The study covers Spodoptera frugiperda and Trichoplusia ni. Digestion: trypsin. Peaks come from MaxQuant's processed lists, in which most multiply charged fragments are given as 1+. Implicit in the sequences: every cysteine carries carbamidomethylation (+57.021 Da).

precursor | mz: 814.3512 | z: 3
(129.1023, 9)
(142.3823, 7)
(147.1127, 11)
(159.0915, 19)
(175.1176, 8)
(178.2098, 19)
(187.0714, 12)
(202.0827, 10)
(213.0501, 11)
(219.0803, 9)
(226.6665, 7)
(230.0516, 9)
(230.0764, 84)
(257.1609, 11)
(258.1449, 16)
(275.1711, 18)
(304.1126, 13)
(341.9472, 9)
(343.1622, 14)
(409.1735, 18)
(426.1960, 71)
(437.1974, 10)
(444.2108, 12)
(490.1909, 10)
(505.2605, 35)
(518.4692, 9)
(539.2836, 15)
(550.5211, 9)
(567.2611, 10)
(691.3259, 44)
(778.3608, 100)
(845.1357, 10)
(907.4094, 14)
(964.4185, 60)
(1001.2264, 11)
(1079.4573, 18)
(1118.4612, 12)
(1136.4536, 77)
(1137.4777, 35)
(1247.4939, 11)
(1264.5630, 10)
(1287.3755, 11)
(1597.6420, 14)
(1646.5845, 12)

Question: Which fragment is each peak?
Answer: {"147.1127": "y1", "275.1711": "y2", "505.2605": "y4", "691.3259": "y6", "778.3608": "y7", "907.4094": "y8", "964.4185": "y9", "1079.4573": "y10", "1136.4536": "y11", "1597.6420": "y15", "230.0764": "b2", "343.1622": "b3", "444.2108": "b4", "129.1023": "y1-H2O", "257.1609": "y2-H2O", "258.1449": "y2-NH3", "1118.4612": "y11-H2O", "1247.4939": "y12-NH3", "213.0501": "b2-NH3", "426.1960": "b4-H2O", "539.2836": "b5-H2O", "202.0827": "a2", "187.0714": "GE internal", "304.1126": "TSD internal", "490.1909": "WTSD internal", "159.0915": "Imm-W"}

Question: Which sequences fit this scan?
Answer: DNLTLWTSDMQGDGESGETEQK - 99%

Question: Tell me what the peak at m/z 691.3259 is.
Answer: Ion y6 is the peak at m/z 691.3259: the last 6 residues (GETEQK), charge 1+.

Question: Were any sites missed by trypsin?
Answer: Missed sites: 0.